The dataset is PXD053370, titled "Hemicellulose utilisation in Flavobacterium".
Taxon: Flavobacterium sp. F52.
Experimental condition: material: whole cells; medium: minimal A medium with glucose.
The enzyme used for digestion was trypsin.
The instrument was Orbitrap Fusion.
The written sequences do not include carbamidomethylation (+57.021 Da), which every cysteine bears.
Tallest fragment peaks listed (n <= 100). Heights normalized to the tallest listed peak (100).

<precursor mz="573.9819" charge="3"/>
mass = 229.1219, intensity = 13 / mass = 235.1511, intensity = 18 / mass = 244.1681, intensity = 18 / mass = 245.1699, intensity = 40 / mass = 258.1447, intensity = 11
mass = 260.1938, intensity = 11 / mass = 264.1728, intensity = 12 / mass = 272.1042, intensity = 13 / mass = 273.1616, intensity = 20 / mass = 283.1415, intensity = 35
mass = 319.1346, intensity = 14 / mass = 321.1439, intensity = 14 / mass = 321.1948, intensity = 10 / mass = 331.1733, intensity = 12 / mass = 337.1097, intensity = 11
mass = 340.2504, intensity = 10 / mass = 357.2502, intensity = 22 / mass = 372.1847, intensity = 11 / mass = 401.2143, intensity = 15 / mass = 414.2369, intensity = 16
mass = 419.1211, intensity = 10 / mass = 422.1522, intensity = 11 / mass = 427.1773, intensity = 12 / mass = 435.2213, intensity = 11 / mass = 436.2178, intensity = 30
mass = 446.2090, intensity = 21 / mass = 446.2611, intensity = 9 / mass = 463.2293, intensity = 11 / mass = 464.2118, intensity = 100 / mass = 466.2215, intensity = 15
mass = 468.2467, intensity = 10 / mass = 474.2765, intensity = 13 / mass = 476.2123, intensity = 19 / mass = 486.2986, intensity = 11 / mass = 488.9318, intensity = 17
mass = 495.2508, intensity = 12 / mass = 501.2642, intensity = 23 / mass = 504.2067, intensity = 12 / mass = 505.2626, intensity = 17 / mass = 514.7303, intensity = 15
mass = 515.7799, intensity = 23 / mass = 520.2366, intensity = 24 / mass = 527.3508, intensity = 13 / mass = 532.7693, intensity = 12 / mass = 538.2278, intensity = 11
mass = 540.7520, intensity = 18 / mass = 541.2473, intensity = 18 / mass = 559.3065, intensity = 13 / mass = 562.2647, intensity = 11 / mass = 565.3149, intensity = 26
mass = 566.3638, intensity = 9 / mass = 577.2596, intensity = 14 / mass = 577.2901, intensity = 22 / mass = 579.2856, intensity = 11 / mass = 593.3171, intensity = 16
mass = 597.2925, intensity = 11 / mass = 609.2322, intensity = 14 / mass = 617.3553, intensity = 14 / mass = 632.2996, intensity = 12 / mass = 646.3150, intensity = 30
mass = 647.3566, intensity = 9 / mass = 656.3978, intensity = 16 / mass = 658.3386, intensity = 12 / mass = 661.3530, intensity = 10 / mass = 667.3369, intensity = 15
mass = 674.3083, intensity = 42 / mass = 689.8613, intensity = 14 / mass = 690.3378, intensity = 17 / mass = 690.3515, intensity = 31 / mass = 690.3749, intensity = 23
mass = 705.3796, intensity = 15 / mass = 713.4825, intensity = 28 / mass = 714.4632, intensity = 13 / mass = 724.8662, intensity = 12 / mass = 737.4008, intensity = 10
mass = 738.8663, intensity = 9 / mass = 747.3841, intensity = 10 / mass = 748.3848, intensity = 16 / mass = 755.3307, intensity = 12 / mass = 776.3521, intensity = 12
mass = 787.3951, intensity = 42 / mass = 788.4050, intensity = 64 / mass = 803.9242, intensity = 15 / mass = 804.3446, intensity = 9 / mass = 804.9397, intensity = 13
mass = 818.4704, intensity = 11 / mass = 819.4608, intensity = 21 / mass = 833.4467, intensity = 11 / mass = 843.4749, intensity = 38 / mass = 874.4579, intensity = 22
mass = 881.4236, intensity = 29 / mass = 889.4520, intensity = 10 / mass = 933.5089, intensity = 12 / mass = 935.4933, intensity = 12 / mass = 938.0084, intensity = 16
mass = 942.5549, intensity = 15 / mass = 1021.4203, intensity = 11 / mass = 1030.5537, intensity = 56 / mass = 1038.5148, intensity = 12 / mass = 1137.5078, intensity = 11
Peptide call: LIDGKYPNYEAVIPK (near certain)
Chemical formula: C81H126N18O23 | Calculated monoisotopic mass: 1718.9243 Da | Bonds covered: 11 of 14 | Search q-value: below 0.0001 | Precursor neutral mass: 1718.924 Da | Residues whose order the peaks leave open: K5-Y6, A11-V12, P14-K15
Peaks accounted for: 244.1681 -> y2, 357.2502 -> y3, 515.7799 -> y9++, 527.3508 -> y5, 532.7693 -> b9++, 597.2925 -> b10++, 656.3978 -> y6, 661.3530 -> y11++, 689.8613 -> y12++, 690.3749 -> b6, 738.8663 -> y13-NH3++, 747.3841 -> y13++, 803.9242 -> y14++, 819.4608 -> y7, 933.5089 -> y8, 1030.5537 -> y9